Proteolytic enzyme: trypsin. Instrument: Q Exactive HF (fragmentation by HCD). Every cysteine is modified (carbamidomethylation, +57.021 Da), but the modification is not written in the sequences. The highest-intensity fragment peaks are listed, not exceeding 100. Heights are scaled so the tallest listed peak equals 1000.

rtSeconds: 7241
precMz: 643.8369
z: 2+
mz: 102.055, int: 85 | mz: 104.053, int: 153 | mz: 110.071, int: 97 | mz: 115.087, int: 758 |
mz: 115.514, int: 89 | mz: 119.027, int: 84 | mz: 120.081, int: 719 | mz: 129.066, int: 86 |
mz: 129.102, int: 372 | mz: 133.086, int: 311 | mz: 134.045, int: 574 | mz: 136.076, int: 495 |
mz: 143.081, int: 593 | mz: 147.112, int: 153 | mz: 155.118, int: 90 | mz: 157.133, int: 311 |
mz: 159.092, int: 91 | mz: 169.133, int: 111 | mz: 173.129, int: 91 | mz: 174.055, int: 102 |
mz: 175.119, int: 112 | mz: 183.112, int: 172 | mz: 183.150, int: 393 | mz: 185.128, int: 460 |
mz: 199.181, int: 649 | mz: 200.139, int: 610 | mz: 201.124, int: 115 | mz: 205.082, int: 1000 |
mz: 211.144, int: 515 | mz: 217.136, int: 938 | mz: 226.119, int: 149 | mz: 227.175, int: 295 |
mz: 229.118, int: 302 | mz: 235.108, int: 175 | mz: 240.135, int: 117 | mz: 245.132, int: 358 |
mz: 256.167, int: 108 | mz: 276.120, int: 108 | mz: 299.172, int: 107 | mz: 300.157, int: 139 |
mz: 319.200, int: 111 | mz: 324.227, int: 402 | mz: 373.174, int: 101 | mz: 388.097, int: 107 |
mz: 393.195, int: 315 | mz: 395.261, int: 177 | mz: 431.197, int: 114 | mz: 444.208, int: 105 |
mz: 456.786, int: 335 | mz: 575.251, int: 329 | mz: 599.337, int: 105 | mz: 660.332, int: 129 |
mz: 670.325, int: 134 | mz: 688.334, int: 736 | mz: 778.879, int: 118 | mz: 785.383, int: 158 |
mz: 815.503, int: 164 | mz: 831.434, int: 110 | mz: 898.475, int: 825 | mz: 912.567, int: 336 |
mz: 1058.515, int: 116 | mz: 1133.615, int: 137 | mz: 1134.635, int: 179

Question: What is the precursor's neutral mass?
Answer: 1285.659 Da [(m/z − 1.00728) × 2].

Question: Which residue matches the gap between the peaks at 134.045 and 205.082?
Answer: Peak-to-peak difference 71.037; matches alanine (A), residue mass 71.037.

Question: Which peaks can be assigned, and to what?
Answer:
- y(1), 134.05
- y(2), 205.08
- y(3), 276.12
- y(6), 599.34
- b(2), 245.13
- b(4), 431.20
- b(6), 575.25
- b(7), 688.33
- b(8), 785.38
- b(9), 898.48
- b(7)-H2O, 670.33
- a(2), 217.14
- int IAA, 256.17
- int LAD, 300.16
- int LPI, 324.23
- int DSGL, 373.17
- immonium M, 104.05

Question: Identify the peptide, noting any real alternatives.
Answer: MLADSGLPIIAAD
Conf.: high
Alternative assignments: -

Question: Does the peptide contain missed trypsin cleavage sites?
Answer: No missed sites.

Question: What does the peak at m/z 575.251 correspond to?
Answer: That's b(6) at m/z 575.251, in other words the first 6 residues (MLADSG), charge 1+.